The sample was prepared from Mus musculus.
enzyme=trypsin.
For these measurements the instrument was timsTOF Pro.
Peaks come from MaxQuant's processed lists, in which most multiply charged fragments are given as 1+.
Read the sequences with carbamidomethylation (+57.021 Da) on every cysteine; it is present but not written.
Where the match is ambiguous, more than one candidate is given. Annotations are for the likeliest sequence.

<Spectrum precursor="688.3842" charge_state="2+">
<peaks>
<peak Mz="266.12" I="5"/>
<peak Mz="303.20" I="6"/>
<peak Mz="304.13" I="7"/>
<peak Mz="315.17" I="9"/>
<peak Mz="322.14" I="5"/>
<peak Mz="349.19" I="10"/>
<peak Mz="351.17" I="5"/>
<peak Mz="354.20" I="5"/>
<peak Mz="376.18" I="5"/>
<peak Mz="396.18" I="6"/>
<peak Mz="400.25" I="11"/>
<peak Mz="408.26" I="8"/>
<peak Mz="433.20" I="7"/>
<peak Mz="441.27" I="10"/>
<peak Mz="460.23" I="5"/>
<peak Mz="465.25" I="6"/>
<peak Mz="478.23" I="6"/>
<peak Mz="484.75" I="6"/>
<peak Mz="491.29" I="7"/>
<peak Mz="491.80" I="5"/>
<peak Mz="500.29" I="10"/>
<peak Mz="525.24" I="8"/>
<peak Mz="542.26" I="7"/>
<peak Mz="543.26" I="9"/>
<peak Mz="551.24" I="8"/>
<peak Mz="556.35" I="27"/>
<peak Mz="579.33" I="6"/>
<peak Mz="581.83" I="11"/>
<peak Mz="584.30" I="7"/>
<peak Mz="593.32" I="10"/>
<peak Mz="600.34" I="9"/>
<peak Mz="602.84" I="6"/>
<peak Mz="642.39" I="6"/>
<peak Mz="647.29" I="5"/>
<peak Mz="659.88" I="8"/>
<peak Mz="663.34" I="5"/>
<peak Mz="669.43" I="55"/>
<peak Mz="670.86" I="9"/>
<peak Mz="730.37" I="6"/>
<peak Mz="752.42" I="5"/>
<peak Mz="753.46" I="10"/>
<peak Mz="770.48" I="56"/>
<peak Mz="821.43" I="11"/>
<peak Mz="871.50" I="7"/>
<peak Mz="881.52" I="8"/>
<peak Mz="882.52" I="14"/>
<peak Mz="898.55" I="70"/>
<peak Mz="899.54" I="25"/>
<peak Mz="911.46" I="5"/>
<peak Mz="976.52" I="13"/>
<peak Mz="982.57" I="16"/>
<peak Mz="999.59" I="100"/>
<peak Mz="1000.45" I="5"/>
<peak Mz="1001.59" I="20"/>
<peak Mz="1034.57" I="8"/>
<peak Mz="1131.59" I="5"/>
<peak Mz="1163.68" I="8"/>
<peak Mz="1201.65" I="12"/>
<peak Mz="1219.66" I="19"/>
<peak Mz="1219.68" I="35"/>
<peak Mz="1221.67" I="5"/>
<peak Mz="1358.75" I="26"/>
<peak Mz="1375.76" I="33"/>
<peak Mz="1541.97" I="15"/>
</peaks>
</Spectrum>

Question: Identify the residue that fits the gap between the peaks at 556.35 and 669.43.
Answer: Between the peaks lies a gap of 113.08, matching leucine or isoleucine (L/I), for which the residue mass is 113.08.

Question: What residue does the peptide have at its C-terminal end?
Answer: K, lysine.

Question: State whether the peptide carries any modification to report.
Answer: No.

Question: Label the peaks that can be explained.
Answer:
ion	m/z
y3 +GVK	303.20
y4 +P	400.25
y5 +R	556.35
y6 +L	669.43
y7 +T	770.48
y8 +Q	898.55
y9 +T	999.59
y9(2+)	500.29
y10(2+) +Y	581.83
y11 +G	1219.68
y12(2+) +V	659.88
b5	478.23
b9	976.52
y7-17	753.46
y8-17	881.52
y8-17(2+)	441.27
y9-17	982.57
y9-18(2+)	491.29
y11-18	1201.65
precursor	1375.76

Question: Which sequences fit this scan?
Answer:
1. GVGYTQTLRPGVK (prob. 99%)

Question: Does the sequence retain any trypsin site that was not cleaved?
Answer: No site was missed.

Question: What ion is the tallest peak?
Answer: You are looking at y9 at m/z 999.59, which corresponds to the last 9 residues (TQTLRPGVK), charge 1+.